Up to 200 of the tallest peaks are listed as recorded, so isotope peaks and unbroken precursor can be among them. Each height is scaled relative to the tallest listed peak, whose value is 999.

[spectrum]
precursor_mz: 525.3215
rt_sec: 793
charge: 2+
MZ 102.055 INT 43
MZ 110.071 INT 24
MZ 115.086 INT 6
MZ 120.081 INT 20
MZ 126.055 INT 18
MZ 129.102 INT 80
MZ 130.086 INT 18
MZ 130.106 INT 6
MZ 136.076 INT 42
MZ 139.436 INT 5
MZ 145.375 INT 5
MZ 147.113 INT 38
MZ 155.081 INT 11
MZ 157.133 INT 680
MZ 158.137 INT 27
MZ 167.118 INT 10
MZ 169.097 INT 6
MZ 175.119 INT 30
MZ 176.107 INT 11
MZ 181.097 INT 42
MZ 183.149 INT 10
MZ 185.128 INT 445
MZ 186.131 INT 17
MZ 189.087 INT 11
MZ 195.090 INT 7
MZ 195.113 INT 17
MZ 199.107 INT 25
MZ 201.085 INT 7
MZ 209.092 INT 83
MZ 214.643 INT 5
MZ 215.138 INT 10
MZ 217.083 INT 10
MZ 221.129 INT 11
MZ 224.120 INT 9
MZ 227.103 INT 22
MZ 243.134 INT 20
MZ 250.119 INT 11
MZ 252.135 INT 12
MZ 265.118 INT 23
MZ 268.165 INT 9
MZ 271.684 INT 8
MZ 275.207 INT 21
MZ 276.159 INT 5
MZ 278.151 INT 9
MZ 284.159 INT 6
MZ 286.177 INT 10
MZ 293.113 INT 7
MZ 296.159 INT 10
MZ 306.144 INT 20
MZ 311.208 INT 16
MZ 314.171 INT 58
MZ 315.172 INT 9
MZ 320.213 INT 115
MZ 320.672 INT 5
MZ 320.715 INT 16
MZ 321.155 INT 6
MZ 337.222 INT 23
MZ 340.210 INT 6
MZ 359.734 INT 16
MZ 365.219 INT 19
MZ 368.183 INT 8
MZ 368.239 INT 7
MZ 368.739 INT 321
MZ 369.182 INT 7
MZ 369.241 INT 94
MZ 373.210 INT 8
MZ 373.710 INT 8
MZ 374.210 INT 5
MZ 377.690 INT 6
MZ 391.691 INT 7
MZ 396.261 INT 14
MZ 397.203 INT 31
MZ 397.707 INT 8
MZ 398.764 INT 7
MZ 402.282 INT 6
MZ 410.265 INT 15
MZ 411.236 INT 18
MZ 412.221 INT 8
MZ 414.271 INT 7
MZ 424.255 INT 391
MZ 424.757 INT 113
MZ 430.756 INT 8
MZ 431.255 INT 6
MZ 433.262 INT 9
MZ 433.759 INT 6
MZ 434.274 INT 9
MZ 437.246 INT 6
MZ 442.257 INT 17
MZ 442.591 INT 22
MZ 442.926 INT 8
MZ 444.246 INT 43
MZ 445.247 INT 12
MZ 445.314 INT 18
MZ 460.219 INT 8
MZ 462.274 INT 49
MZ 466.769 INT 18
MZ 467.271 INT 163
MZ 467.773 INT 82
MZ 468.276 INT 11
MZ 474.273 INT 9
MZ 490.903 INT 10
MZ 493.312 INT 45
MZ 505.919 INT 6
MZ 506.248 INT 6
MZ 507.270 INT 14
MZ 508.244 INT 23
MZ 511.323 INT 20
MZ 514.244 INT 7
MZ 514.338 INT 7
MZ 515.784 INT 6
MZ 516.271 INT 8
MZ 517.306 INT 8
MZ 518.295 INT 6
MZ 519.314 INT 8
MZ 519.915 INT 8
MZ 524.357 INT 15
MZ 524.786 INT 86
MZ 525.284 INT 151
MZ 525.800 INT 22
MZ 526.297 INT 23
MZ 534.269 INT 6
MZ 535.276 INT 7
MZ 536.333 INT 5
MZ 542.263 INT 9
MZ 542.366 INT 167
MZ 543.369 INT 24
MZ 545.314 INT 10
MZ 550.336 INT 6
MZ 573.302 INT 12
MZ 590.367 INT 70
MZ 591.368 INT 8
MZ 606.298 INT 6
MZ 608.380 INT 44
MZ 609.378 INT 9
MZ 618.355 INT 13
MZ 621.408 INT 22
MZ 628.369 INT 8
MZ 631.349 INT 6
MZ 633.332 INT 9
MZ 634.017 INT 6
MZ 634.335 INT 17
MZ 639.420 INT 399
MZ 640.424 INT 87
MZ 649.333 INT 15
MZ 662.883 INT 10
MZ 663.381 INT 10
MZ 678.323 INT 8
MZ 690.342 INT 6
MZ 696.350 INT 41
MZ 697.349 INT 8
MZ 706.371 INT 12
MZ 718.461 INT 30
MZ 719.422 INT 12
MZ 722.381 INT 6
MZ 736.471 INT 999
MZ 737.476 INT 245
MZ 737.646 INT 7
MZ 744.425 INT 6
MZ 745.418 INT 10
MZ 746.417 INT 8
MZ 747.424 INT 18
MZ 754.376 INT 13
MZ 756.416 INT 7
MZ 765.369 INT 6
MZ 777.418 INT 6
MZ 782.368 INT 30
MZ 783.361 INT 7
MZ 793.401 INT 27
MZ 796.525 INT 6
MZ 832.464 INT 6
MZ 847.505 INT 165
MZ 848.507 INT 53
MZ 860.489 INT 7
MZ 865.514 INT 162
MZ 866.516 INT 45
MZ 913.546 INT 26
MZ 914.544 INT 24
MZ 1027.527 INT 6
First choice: AIEPPPGIKK
Probability: 99%
Also possible: nothing close
Modified residues: none
Formula: C49H84N12O13
Calculated mass: 1048.6281 Da
Precursor error: +0.3 ppm
Share of listed intensity explained: 73%
Backbone bonds with an ion: 7 of 9
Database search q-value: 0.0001
Taxon: Akkermansia muciniphila
Neutral mass: 1048.628 Da
Explained peaks: 102.06 [imm(E)]; 129.10 [y1-H2O]; 130.09 [y1-NH3]; 130.11 [y1-H2O isotope]; 147.11 [y1]; 155.08 [PG internal]; 157.13 [a2]; 158.14 [a2 isotope]; 167.12 [b2-H2O]; 185.13 [b2]; 186.13 [b2 isotope]; 195.11 [PP internal]; 199.11 [EP-CO internal]; 209.09 [EP-H2O internal]; 215.14 [IE-CO internal]; 227.10 [EP internal]; 243.13 [IE internal]; 252.14 [PPG internal]; 268.17 [PGI internal]; 271.68 [y5(2+)]; 275.21 [y2]; 286.18 [a3]; 296.16 [b3-H2O]; 314.17 [b3]; 315.17 [b3 isotope]; 320.21 [y6(2+)]; 320.72 [y6(2+) isotope]; 365.22 [PPGI internal]; 368.74 [y7(2+)]; 369.24 [y7(2+) isotope]; 396.26 [PGIK internal]; 424.26 [y8-H2O(2+)]; 424.76 [y8-H2O(2+) isotope]; 433.26 [y8(2+)]; 433.76 [y8(2+) isotope]; 445.31 [y4]; 462.27 [PPPGI internal]; 493.31 [PPGIK internal]; 542.37 [y5]; 543.37 [y5 isotope]; 590.37 [PPPGIK internal]; 591.37 [PPPGIK internal isotope]; 639.42 [y6]; 640.42 [y6 isotope]; 736.47 [y7]; 737.48 [y7 isotope]; 847.51 [y8-H2O]; 848.51 [y8-H2O isotope]; 865.51 [y8]; 866.52 [y8 isotope]

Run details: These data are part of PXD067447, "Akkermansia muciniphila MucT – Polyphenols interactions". The sample derives from Akkermansia muciniphila ATCC BAA-835. The digest was prepared with trypsin. Spectra were recorded on Orbitrap Exploris 480 using HCD fragmentation.